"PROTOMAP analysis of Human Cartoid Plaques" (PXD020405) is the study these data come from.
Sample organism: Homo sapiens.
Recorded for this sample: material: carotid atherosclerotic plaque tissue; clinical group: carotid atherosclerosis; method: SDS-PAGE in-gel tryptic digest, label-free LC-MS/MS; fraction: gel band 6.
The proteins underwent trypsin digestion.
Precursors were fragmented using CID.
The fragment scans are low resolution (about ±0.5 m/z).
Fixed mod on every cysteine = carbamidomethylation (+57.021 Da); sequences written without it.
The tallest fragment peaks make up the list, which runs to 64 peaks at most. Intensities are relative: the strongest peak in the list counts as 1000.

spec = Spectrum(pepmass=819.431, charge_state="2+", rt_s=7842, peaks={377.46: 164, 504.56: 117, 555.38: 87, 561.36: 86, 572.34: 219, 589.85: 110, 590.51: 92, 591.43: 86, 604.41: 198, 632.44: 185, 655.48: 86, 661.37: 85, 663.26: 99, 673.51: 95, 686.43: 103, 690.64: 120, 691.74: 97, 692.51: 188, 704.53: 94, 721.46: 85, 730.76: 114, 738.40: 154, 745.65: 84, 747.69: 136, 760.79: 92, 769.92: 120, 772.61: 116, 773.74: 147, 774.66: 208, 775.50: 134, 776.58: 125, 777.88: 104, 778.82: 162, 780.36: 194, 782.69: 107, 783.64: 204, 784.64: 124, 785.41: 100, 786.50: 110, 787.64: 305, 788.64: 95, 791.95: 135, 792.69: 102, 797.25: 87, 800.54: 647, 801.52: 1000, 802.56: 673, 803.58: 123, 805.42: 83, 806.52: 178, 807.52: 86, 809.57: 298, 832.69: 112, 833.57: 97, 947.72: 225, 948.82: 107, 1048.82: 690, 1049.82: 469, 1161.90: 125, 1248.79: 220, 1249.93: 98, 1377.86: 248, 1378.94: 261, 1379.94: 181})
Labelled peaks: y4 504.56, y5 +Q 632.44, y6 +L 745.65, y7 +S 832.69, y8 +D 947.72, y9 +T 1048.82, y10 +I 1161.90, y11 +S 1248.79, y12 +E 1377.86, b5 590.51, b7 +TD 806.52, b12 1378.94, b5-H2O 572.34, b6-H2O 673.51, b7 isotope 807.52, y8 isotope 948.82, y9 isotope 1049.82, y11 isotope 1249.93, b12 isotope 1379.94
Shortlist:
1. LM(ox)ESITDSLQMLIK [99%]
PTMs: oxidation on M2
Chemical formula: C70H124N16O24S2
Cleavages seen: 10 of 13
From protein: Synaptopodin-2 (SYNPO2, Q9UMS6)
Protein positions: 72-85
Precursor neutral mass: 1636.847 Da